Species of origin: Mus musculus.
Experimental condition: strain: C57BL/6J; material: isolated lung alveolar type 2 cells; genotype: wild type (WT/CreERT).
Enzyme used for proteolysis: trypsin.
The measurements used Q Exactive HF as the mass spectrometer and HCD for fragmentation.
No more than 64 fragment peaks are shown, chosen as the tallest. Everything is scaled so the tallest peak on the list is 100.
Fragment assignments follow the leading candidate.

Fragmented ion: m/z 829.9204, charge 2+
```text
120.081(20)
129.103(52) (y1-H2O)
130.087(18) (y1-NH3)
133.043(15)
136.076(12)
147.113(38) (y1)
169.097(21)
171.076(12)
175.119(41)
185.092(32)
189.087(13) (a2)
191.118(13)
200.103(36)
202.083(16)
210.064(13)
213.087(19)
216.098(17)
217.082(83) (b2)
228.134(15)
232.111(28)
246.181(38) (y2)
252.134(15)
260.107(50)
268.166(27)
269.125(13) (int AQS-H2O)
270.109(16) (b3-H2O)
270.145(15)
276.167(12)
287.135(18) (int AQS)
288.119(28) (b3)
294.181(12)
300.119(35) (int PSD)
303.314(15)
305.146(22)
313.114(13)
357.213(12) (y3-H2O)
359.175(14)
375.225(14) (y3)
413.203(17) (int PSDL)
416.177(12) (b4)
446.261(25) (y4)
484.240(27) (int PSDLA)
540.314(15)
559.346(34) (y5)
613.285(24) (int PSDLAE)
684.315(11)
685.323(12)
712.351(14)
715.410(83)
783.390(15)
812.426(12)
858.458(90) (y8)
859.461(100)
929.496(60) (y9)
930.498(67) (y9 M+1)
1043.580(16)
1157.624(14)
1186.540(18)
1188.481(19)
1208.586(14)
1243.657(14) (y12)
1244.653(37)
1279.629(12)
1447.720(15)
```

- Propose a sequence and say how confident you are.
  TDAQSNLAPSDLAEVK
Match probability: 99%

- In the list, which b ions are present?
  b2, b3 and b4.

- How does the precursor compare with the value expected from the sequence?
  Theory gives m/z 829.9152; the error is then +6.2 ppm.

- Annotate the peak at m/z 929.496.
  m/z 929.496 corresponds to y9, i.e. the last 9 residues (APSDLAEVK), charge 1+.